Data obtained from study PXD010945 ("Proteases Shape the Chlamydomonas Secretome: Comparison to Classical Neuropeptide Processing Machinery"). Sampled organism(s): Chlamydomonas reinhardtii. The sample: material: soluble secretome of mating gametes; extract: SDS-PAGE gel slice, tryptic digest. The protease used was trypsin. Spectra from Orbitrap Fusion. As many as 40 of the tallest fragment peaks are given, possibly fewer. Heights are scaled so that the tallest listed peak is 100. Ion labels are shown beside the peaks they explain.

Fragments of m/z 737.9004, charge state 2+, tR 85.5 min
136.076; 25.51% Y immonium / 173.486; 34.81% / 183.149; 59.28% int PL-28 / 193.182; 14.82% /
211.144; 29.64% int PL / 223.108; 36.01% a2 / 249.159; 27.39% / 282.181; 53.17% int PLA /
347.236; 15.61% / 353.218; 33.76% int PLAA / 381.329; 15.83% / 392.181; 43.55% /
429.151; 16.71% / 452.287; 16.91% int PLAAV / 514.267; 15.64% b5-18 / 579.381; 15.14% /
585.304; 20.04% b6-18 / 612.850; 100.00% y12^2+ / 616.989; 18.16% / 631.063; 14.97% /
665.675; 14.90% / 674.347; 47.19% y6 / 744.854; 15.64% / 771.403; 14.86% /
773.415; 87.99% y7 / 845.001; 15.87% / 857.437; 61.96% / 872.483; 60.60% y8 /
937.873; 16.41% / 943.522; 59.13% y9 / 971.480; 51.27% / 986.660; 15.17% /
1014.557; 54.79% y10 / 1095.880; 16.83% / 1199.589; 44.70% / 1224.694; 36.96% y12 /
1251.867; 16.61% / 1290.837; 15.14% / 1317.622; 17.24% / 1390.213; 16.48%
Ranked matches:
1. SYPLAAVVGQDNIK 90%
Mods: none
Formula: C66H107N17O21
Precursor mass error: +2.4 ppm
Cleavages seen: 6 of 13
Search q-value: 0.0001
Protein match: Mg-protoporphyrin IX chelatase (CHLRE_05g242000v5, A8I531)
Location: 85-98
Protein's organism: Chlamydomonas reinhardtii
Residues the ladder does not order: S1-Y2, P3-L4, G9-K14